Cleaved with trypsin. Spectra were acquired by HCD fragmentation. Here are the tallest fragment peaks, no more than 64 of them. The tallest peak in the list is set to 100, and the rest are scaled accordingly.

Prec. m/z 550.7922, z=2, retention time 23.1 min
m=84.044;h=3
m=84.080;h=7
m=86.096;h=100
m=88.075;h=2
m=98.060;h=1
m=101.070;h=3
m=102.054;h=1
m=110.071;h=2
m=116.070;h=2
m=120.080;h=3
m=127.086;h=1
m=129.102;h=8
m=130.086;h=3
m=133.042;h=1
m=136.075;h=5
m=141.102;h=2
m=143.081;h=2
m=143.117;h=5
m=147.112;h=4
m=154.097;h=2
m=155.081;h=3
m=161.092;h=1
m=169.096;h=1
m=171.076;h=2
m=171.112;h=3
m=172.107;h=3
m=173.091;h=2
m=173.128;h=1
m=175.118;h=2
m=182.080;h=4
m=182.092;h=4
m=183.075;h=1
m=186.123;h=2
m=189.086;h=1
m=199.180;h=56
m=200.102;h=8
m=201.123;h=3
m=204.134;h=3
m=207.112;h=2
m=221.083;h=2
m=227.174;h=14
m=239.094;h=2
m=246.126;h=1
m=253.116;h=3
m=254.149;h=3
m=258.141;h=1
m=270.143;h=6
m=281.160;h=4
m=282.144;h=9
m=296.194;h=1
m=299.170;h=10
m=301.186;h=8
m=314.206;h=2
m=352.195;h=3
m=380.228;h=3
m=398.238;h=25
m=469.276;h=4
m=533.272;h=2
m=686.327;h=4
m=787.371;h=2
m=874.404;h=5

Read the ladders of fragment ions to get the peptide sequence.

The precursor, m/z 550.7922 with charge state 2+, has neutral mass 1099.570 Da.

y series, reading in from the C-terminus, initial value water plus a proton (19.018):
y1 147.112: +128.094 = K
y2 204.134: +57.022 = G
y3 301.186: +97.052 = P
y4 398.238: +97.052 = P
y5 469.276: +71.038 = A
y7 686.327: +217.051 = a gap that could be C(+57.02) + G
y8 787.371: +101.044 = T
y9 874.404: +87.033 = S
What is left from the last y ion to MH+: 226.17 = perhaps L/I + L/I

Reading the b ions from the N-terminus, with a proton (1.007) as the start:
b2 227.174: +226.167 = perhaps L/I + L/I
b3 314.206: +87.032 = S

Result: [226.167]ST[217.051]APPGK, incomplete where a mass is shown.

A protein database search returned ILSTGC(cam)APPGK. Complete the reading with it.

226.167 Da is IL, whose residues add up to 226.168.
217.051 Da is GC(cam), whose residues add up to 217.052.
Peptide mass: 1099.570 Da (calculated).

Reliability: 99%
Peak labels: {"86.10": "immonium L/I", "199.18": "a2+", "398.24": "y4+", "227.17": "b2+", "129.10": "y1-H2O+", "301.19": "y3+", "84.08": "immonium K-NH3", "874.40": "y9+", "147.11": "y1+", "686.33": "y7+", "469.28": "y5+", "380.23": "y4-H2O+", "204.13": "y2+", "130.09": "y1-NH3+", "201.12": "internal LS", "155.08": "internal PG", "186.12": "y2-H2O+", "141.10": "internal AP-CO", "787.37": "y8+", "171.08": "internal ST-H2O", "314.21": "b3+", "189.09": "internal ST", "133.04": "immonium C(cam)", "173.13": "internal LS-CO", "161.09": "internal ST-CO", "296.19": "b3-H2O+", "169.10": "internal AP", "127.09": "internal PG-CO"}